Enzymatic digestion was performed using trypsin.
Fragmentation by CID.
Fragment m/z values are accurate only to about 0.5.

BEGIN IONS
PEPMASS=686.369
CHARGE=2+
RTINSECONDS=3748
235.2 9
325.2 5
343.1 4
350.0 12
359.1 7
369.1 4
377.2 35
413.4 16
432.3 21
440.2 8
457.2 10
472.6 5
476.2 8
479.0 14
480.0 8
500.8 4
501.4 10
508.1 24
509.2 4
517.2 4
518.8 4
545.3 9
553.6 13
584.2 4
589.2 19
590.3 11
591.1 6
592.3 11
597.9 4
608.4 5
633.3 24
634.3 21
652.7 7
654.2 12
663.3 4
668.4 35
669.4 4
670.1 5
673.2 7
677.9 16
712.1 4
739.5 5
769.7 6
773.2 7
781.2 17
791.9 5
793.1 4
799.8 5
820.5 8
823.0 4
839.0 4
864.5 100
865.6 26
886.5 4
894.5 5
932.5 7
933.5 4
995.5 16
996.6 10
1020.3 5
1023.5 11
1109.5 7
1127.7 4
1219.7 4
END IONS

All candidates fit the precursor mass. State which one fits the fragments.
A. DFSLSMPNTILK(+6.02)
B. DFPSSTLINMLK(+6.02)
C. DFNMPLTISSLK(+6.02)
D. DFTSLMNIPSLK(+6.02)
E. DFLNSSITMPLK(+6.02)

Selected: C, DFNMPLTISSLK(+6.02). Matched b and y ions stand at 4 for A, 3 for B, 10 for C, 3 for D and 3 for E.

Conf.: 99%
Labelled peaks: y8 (864.5), b3 (377.2), y8 isotope (865.6), b4 (508.1), y9 (995.5), y6 (654.2), y9 isotope (996.6), a2 (235.2), y4 (440.2), b8 (932.5), b3-H2O (359.1), b4 isotope (509.2), b8 isotope (933.5), b11 (1219.7)